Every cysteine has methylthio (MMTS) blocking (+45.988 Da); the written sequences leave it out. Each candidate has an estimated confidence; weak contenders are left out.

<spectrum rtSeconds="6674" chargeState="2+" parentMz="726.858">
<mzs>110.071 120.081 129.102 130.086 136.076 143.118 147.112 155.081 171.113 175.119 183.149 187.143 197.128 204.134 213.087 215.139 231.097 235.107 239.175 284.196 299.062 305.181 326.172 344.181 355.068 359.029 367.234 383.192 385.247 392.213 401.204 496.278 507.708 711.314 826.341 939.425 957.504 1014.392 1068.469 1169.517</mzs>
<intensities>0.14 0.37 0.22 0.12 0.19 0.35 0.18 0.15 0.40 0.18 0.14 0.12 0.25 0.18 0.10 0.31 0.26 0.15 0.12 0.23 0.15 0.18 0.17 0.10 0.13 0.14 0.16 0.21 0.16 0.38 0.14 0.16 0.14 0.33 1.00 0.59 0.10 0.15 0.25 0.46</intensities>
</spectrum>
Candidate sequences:
1. GIITEIN[Deamidated]GCISTGK (99%)
PTMs: deamidation on N7; Formula: C60H105N15O22S2; Calculated monoisotopic mass: 1451.7000 Da; Matched intensity: 72%; Protein match: Serine/threonine-protein kinase RIO1 (RIOK1, Q9BRS2); Measured neutral mass: 1451.701 Da; Order not shown by the fragments: G1-I2, G8-I10
Peaks accounted for: y8 = 826.34, y9 = 939.43, y11 = 1169.52, b2 = 171.11, y4 = 392.21, a2 = 143.12, y7 = 711.31, int IT = 215.14, int TE = 231.10, int IT-18 = 197.13, y10 = 1068.47, b3 = 284.20, y1-18 = 129.10, y2 = 204.13, y3 = 305.18, y1 = 147.11, int ITE-18 = 326.17, b5-18 = 496.28, b4 = 385.25, b4-18 = 367.23, y1-17 = 130.09, int IT-28 = 187.14, int ITE = 344.18, int TE-18 = 213.09

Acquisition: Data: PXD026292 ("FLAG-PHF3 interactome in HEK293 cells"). The sample analysed here came from Homo sapiens. Sample details: strain: HEK293T; material: cells (anti-FLAG immunoprecipitate); time: 48 h after transfection; extract: glycine eluate, trypsin digest. Proteins were proteolysed with trypsin. The spectra come from Q Exactive, and fragmentation was by HCD.